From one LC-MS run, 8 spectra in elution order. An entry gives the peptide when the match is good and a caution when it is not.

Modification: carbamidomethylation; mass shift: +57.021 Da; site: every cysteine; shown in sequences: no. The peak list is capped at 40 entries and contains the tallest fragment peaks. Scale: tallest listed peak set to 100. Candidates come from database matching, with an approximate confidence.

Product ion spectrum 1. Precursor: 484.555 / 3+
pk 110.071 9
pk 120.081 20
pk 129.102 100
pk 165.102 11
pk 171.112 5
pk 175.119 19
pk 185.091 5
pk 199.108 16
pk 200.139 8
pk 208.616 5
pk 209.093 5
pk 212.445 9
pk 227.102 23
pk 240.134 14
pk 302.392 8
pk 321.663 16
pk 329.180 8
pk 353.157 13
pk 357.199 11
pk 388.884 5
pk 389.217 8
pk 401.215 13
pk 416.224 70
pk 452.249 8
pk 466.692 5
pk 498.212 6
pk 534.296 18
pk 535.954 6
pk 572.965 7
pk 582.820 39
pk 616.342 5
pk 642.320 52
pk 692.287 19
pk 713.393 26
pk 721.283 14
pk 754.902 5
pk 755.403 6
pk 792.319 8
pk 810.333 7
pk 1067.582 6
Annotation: 110.07 immonium H, 175.12 y1, 208.62 y4^2, 321.66 y6^2, 353.16 b4, 416.22 y4, 642.32 y6, 721.28 b8-H2O, 792.32 b9-H2O, 810.33 b9
Rank 1: AGHSPDSSAPEPGSR
Match probability: 0.90
Formula: C58H90N20O24
Monoisotopic mass: 1450.6437 Da
Probable second peptide in the scan: AKEPSEKPPEKPSKPER (4+, m/z 484.26): 200.14 b2, 329.18 b3, 401.22 y3, 616.34 y5, 713.39 y6, 1067.58 y9

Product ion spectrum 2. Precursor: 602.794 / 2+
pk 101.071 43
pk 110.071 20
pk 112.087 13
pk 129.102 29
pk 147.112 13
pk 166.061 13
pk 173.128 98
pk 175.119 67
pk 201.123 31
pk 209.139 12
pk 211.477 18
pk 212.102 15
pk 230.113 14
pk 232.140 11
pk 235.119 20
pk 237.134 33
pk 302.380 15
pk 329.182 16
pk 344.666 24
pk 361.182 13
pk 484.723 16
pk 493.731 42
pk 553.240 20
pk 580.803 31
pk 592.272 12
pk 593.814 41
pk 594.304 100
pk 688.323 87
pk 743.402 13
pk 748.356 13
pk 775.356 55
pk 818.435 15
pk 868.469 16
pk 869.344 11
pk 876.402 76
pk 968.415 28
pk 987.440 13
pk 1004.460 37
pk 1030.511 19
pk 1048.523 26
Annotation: 101.07 immonium Q, 112.09 immonium R-NH3, 173.13 a2, 175.12 y1, 201.12 b2, 212.10 internal-QT-H2O, 230.11 internal-QT, 232.14 y2, 329.18 b3, 344.67 y6^2, 361.18 y3, 493.73 y9-H2O^2, 688.32 y6, 775.36 y7, 876.40 y8, 987.44 y9-NH3, 1004.46 y9
Rank 1: SIQTSPTEEGR
Match probability: 0.99
Formula: C48H81N15O21
Monoisotopic mass: 1203.5731 Da

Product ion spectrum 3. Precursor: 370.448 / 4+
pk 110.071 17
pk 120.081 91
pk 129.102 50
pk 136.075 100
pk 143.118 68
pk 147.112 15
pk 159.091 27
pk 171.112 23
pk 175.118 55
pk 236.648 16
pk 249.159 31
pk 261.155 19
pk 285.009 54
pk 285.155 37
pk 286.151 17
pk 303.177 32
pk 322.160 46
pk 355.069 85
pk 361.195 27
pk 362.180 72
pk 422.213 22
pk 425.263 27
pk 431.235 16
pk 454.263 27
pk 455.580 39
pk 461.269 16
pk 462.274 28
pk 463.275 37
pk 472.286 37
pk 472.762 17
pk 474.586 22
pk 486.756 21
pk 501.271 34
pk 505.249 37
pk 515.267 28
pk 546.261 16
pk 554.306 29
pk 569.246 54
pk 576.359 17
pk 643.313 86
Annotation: 175.12 y1, 236.65 y4^2, 285.16 b7^2, 454.26 y4-H2O, 472.29 y4
Rank 1: AGGRGVAPEDPPSIR
Match probability: 0.60

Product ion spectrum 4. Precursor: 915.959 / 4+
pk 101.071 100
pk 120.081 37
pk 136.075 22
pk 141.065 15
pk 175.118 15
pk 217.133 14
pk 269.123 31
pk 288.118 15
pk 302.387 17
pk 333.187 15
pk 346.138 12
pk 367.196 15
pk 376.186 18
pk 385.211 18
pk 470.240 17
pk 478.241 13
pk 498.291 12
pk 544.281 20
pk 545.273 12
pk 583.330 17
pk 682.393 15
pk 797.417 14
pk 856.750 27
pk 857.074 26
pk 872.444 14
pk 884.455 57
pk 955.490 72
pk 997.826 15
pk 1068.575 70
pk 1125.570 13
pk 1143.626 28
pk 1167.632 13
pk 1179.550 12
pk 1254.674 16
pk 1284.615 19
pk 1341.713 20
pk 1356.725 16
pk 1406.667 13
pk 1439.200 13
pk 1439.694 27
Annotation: 101.07 immonium Q, 120.08 immonium F, 141.07 b2-H2O, 175.12 y1, 269.12 b3-H2O, 333.19 y3, 385.21 internal-PTSV, 470.24 y4, 498.29 internal-PTSVI, 583.33 y5, 682.39 y6, 797.42 y7, 884.46 y8, 955.49 y9, 1068.58 y10, 1125.57 y31^3, 1167.63 y11, 1254.67 y12, 1341.71 y13, 1439.20 y26^2, 1439.69 b14-H2O
Rank 1: ASQPTSVISQVIDMRDEEFSVSSVLASDVIHASR
Match probability: 0.90
Formula: C155H254N44O56S
Monoisotopic mass: 3659.8101 Da

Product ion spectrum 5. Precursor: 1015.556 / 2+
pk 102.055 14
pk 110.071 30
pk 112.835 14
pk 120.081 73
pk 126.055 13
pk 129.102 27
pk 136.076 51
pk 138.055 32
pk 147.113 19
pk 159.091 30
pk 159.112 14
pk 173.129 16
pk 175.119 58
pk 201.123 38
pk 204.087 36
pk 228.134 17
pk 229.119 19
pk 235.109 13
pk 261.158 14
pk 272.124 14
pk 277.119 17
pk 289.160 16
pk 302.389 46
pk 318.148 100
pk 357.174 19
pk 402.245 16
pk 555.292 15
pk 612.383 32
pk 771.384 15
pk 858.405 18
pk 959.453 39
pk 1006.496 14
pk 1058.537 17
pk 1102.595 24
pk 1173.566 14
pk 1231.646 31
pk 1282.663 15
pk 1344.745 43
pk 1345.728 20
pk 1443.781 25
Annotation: 102.06 immonium E, 120.08 immonium F, 159.09 immonium W, 173.13 a2, 175.12 y1, 201.12 b2, 289.16 y2, 402.25 y3, 612.38 y5, 1102.60 y9, 1231.65 y10, 1344.75 y11, 1345.73 y11 iso1, 1443.78 y12
Rank 1: LSWSLVLESFQQPLINR
Match probability: 0.99
Formula: C94H148N24O26
Monoisotopic mass: 2029.0997 Da

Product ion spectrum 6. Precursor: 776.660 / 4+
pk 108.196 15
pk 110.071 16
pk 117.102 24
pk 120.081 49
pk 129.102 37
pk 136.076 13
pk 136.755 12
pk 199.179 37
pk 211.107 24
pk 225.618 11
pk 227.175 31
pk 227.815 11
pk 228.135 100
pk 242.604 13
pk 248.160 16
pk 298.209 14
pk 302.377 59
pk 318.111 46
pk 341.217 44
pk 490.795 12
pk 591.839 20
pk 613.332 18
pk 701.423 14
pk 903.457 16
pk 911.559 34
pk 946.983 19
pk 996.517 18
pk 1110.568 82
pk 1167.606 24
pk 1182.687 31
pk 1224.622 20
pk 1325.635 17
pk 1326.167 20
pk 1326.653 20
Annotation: 110.07 immonium H, 120.08 immonium F, 129.10 y1-H2O, 199.18 internal-LI-CO, 211.11 b2-NH3, 227.18 internal-LI, 228.14 b2, 248.16 y2, 298.21 internal-LIA, 318.11 internal-AMD, 341.22 b3, 613.33 y5, 903.46 y15^2, 946.98 y16^2, 996.52 y17^2, 1110.57 y19^2, 1224.62 y21^2
Rank 1: VQLIAMDLPMVSGDRIHCLDILFAFTK
Match probability: 0.90
Formula: C140H227N35O38S3
Monoisotopic mass: 3102.6068 Da

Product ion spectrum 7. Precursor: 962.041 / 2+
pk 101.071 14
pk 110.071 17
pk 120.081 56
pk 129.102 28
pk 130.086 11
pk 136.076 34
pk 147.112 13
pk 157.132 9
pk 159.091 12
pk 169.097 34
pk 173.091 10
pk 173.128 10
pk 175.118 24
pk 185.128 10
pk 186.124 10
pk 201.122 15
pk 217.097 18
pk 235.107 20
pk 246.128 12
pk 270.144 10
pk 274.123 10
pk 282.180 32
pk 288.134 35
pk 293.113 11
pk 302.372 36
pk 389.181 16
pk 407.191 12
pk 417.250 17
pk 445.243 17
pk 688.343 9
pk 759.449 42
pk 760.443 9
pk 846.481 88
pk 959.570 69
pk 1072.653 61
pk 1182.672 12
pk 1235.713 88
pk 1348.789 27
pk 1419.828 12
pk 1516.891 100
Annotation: 120.08 immonium F, 136.08 immonium Y, 157.13 internal-AL-CO, 169.10 internal-PA, 173.09 internal-AT, 173.13 internal-LS-CO, 175.12 y1, 185.13 internal-AL, 201.12 internal-LS, 217.10 b2-H2O, 235.11 b2, 270.14 internal-ATP, 282.18 internal-PAL, 288.13 b3-H2O, 389.18 b4-H2O, 407.19 b4, 445.24 internal-PALY, 759.45 y6, 760.44 y6 iso1, 846.48 y7, 959.57 y8, 1072.65 y9, 1235.71 y10, 1348.79 y11, 1419.83 y12, 1516.89 y13
Rank 1: FSATPALYILSPFNLIR
Match probability: 0.99
Formula: C93H143N21O23
Monoisotopic mass: 1922.0666 Da

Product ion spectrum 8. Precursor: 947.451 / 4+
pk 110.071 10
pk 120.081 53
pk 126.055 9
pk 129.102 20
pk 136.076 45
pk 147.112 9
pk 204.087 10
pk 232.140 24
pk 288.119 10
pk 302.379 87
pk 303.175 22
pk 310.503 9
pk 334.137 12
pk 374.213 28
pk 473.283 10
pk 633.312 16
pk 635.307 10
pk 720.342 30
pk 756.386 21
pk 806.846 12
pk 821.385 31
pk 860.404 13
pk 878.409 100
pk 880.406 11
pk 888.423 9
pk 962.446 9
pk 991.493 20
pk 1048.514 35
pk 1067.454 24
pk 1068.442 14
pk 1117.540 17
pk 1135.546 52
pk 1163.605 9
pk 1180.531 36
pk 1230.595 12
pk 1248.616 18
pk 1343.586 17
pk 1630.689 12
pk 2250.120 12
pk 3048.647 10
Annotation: 120.08 immonium F, 136.08 immonium Y, 232.14 y2, 288.12 internal-TGE, 303.18 y3, 334.14 internal-GEF, 374.21 y4, 473.28 y5, 633.31 y6, 635.31 b5, 720.34 y7, 806.85 b14-H2O^2, 821.39 y8, 860.40 y9-H2O, 878.41 y9, 991.49 y10, 1048.51 y11, 1067.45 b9, 1068.44 b9 iso1, 1117.54 y12-H2O, 1135.55 y12, 1180.53 b10, 1248.62 y13, 1343.59 b11, 1630.69 b14
Rank 1: KVDEYTDTDLYTGEFLSFADDLLSGLGTSCVAAGR
Match probability: 0.99
Formula: C165H252N40O60S
Monoisotopic mass: 3785.7618 Da

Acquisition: Organisms in this study: Mus musculus and Rattus norvegicus. Recorded for this sample: material: brain membrane fraction; treatment: none (input membranes); method: Q Exactive HF-X, HCD top25. Enzyme: trypsin. The fragmentation method was HCD.